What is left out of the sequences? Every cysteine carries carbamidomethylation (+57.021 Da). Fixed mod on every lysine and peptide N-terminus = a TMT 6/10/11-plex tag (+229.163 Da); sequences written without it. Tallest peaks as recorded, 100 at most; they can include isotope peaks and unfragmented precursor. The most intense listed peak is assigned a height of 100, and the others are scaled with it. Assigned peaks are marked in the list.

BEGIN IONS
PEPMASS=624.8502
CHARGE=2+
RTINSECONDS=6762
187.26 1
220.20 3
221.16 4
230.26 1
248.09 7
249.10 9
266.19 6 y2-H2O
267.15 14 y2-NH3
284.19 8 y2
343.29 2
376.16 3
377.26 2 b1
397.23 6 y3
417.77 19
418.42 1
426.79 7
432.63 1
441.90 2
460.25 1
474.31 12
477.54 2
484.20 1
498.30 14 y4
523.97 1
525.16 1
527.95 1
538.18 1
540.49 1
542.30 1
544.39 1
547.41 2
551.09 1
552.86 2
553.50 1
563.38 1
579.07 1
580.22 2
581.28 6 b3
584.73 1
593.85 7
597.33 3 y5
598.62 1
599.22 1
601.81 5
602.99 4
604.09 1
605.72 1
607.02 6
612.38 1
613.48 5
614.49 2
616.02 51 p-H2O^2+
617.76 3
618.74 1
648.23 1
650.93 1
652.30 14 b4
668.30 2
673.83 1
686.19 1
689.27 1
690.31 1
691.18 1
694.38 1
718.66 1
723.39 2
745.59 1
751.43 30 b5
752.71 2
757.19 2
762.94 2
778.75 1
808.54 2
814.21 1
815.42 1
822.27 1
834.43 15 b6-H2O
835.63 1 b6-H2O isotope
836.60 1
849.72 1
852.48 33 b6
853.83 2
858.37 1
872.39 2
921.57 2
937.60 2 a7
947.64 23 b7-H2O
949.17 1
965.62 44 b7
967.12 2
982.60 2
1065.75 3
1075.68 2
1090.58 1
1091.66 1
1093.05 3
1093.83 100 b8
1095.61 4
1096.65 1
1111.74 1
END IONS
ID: FGFAVTIQH
Confidence: 0.99
Molecular formula: C57[13C]4H90N13[15N]O14
Calculated mass: 1247.6865 Da
Precursor mass error: -0.6 ppm
Explained intensity: 67%
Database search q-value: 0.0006
Organism: Paratrimastix pyriformis
Precursor neutral mass: 1247.686 Da

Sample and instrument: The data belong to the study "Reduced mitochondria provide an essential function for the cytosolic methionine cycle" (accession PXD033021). Origin (species): Paratrimastix pyriformis. The digesting enzyme was trypsin. Fragmentation was carried out by CID, with Orbitrap Fusion as the instrument. Fragment m/z values are accurate only to about 0.5.